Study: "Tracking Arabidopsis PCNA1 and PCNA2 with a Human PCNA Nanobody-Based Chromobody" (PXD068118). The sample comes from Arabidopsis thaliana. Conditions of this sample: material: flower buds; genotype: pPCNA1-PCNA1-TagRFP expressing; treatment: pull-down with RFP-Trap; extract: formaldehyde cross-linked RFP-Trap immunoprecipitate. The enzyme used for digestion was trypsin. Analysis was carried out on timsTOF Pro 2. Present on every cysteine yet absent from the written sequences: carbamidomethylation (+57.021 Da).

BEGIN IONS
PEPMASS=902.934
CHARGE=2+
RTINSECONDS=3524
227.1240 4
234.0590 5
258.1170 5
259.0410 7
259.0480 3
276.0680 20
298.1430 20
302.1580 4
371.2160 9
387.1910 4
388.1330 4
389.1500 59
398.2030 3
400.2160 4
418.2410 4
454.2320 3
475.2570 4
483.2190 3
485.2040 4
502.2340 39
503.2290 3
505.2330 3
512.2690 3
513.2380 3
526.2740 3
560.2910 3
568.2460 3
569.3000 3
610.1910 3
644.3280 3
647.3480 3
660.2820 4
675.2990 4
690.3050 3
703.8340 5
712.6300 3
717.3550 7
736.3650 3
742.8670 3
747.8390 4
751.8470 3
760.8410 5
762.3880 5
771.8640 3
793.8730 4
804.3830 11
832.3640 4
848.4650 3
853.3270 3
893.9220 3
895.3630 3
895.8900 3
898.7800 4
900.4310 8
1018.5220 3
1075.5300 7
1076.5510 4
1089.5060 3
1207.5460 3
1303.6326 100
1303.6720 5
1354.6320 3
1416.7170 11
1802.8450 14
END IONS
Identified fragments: y6 at 717.36; y7 at 804.38; y9 at 1018.52; y10 at 1075.53; y12 at 1303.63; y13 at 1416.72; b2 at 276.07; b3 at 389.15; b4 at 502.23; b8 at 900.43; p-H2O++ at 893.92
Proposed peptides:
  DCLLPMGITSENVAER, probability 99%
Modified residues: only the fixed ones
Chemical formula: C74H125N21O27S2
Backbone bonds with an ion: 8 of 15
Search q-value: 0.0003
Measured neutral mass: 1803.853 Da
Residues whose order the peaks leave open: D1-C2, P5-M6, E11-R16